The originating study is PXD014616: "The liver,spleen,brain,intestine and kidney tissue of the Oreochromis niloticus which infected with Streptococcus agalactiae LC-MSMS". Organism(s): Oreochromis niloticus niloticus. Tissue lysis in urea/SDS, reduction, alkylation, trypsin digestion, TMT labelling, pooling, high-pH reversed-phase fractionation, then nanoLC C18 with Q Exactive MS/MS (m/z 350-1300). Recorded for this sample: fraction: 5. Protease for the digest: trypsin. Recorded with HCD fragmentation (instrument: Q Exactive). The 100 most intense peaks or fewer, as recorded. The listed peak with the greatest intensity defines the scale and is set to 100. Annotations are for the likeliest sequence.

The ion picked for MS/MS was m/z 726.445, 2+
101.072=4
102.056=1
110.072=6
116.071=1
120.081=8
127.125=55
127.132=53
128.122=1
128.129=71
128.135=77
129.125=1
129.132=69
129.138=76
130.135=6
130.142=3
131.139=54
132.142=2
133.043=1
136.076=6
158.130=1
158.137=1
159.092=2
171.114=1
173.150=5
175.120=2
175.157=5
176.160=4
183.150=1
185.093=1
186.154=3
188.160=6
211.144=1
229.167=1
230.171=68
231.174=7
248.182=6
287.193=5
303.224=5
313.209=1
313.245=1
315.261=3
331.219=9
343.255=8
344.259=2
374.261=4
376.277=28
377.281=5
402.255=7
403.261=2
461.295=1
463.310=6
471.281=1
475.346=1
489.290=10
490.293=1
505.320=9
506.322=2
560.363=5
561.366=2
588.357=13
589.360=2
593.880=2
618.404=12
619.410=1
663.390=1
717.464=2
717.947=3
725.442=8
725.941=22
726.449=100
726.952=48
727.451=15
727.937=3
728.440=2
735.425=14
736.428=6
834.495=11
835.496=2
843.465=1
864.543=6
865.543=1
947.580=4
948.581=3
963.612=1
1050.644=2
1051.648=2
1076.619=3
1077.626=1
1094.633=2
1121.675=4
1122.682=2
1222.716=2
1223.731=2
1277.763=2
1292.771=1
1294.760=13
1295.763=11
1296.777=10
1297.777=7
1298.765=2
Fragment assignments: 102.056 immonium E, 120.081 immonium F, 127.125 tag reporter, 127.132 tag reporter, 128.122 tag reporter, 128.129 tag reporter, 128.135 tag reporter, 129.125 tag reporter, 129.132 tag reporter, 129.138 tag reporter, 130.135 tag reporter, 130.142 tag reporter, 131.139 tag reporter, 132.142 tag reporter+i, 230.171 tag ion, 231.174 tag ion+i, 303.224 a1, 331.219 b1, 374.261 a2, 376.277 y1, 377.281 y1+i, 402.255 b2, 403.261 b2+i, 461.295 a3, 471.281 b3-18, 489.290 b3, 490.293 b3+i, 505.320 y2, 506.322 y2+i, 560.363 a4, 561.366 a4+i, 588.357 b4, 589.360 b4+i, 618.404 y3, 619.410 y3+i, 726.449 parent(2+), 726.952 parent(2+)+i, 727.451 parent(2+)+2i, 735.425 b5, 736.428 b5+i, 834.495 b6, 835.496 b6+i, 864.543 y5, 865.543 y5+i, 947.580 b7, 948.581 b7+i, 963.612 y6, 1050.644 y7, 1051.648 y7+i, 1076.619 b8, 1077.626 b8+i, 1121.675 y8, 1122.682 y8+i
Top candidate: (tmt)-TASVFVLEK(tmt)
Confidence: 0.99
Modifications: a TMT 6/10/11-plex tag on the N-terminus and a TMT 6/10/11-plex tag on K9; Chemical formula: C62[13C]8H116N12[15N]2O18; Share of listed intensity explained: 83%; Protein: THO complex subunit 3 (THOC3, A0A669EL06); Organism: Oreochromis niloticus